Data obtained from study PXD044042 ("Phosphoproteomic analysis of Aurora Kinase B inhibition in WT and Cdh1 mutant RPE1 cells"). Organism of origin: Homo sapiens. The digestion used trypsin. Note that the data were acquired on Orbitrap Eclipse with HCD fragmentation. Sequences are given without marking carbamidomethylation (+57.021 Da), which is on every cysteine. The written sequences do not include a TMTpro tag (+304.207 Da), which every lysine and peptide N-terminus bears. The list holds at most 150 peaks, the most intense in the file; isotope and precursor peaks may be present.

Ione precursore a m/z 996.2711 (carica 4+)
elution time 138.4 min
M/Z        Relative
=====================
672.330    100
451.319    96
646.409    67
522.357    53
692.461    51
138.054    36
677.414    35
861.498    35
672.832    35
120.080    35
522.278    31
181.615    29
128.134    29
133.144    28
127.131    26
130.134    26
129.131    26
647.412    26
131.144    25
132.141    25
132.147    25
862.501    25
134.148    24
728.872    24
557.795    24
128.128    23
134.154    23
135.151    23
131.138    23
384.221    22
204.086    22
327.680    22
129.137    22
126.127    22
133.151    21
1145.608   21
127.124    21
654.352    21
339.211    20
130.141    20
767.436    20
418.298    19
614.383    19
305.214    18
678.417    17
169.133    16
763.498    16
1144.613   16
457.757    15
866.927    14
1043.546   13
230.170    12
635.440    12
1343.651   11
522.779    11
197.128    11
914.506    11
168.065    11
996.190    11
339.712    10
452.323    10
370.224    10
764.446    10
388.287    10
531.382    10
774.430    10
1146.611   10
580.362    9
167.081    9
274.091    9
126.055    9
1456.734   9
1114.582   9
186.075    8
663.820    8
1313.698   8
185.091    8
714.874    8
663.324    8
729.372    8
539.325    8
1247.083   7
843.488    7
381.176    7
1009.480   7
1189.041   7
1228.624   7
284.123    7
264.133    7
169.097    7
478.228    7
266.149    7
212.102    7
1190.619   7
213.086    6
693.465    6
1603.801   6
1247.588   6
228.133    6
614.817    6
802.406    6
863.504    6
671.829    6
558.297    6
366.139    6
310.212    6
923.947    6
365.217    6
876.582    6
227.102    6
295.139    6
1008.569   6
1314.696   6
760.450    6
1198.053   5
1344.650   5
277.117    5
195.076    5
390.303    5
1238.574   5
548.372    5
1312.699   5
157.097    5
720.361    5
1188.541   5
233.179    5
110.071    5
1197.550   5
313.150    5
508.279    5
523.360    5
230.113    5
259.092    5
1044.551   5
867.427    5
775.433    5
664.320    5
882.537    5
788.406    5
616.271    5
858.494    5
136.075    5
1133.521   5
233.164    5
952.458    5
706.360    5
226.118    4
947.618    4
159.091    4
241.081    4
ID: PHDIFEANDLFENGNM[+15.9949]TQVQTTLVALAGLAK
How sure: probable, 90%
Calculated mass: 3981.0803 Da; Share of listed intensity explained: 62%; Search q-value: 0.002; Organism: Homo sapiens; Precursor neutral mass: 3981.055 Da
Fragment assignments:
y1	451.319
y2	522.357
y3	635.440
y4	692.461
y5	763.498
y6	876.582
y7	947.618
b2	539.325
b3	654.352
b3^2+	327.680
b4	767.436
b4^2+	384.221
b5	914.506
b5^2+	457.757
b6	1043.546
b6^2+	522.278
b7	1114.582
b7^2+	557.795
b8	1228.624
b8^2+	614.817
b9	1343.651
b9^2+	672.330
b10	1456.734
b10^2+	728.872
b11	1603.801
b11^2+	802.406
b12^2+	866.927
b13^2+	923.947
b14^2+	952.458
b15^2+	1009.480
b17^2+	1133.521
b18^2+	1197.550
b19^2+	1247.083
b9-H2O^2+	663.324
b9-NH3^2+	663.820
b10-NH3^2+	720.361
b18-H2O^2+	1188.541
b19-NH3^2+	1238.574
int. TQ-H2O	212.102
int. QV	228.133
int. TQ	230.113
int. FE	277.117
imm. H	110.071
imm. F	120.080
cleaved tag	305.214
reporter	126.127
reporter	127.124
reporter	127.131
reporter	128.128
reporter	128.134
reporter	129.131
reporter	129.137
reporter	130.134
reporter	130.141
reporter	131.138
reporter	131.144
reporter	132.141
reporter	132.147
reporter	133.144
reporter	133.151
reporter	134.148
reporter	134.154
reporter	135.151
y1 M+1	452.323
b6^2+ M+1	522.779
y2 M+1	523.360
b7^2+ M+1	558.297
b9-NH3^2+ M+1	664.320
b9^2+ M+1	672.832
y4 M+1	693.465
b10^2+ M+1	729.372
b12^2+ M+1	867.427
b6 M+1	1044.551
b18-H2O^2+ M+1	1189.041
b18^2+ M+1	1198.053
b19^2+ M+1	1247.588
b9 M+1	1344.650